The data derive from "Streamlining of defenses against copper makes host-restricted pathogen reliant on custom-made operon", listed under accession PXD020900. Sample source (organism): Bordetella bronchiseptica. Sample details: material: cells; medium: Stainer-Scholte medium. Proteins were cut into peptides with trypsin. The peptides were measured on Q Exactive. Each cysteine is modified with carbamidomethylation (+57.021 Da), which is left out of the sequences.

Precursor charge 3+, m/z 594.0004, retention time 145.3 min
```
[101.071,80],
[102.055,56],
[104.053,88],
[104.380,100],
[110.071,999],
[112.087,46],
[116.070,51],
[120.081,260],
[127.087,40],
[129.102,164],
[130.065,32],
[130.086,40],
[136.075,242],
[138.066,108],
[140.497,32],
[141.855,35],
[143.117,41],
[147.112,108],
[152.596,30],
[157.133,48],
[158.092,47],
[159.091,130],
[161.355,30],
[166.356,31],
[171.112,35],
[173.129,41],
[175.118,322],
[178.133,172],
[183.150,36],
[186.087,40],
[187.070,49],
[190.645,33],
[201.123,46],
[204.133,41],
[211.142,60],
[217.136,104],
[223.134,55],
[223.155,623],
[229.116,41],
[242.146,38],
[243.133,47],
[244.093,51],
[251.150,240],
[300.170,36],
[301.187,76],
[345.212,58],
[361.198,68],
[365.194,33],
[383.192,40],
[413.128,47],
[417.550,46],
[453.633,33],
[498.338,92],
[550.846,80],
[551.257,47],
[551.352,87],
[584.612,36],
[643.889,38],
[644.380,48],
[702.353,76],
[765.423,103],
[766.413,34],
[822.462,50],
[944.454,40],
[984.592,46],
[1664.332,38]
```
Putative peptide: HIQDADVYAIRPLLR
Confidence: 90%
Close rivals: -
Molecular formula: C80H130N24O22
Mass error: +0.1 ppm
Backbone bonds with an ion: 4 of 14
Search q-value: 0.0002
From protein: Pyridoxine 5'-phosphate synthase (pdxJ, Q7WH63)
Taxon: Bordetella bronchiseptica
Order not fixed by the main ion series: H1-I2, Q3-D6, V7-R11, P12-L14
Fragment annotation: y_1 175.118 | y_4 498.338 | y_9++ 550.846 | y_13++ 765.423 | b_2 251.150 | y_1-NH3 158.092 | y_8-NH3 984.592 | b_3-H2O 361.198 | a_2 223.155 | PL-CO internal 183.150 | DA internal 187.070 | PL internal 211.142 | QD internal 244.093 | immonium Q 101.071 | immonium H 110.071 | immonium R-NH3 112.087 | immonium Y 136.075 | y_9++ 13C 551.352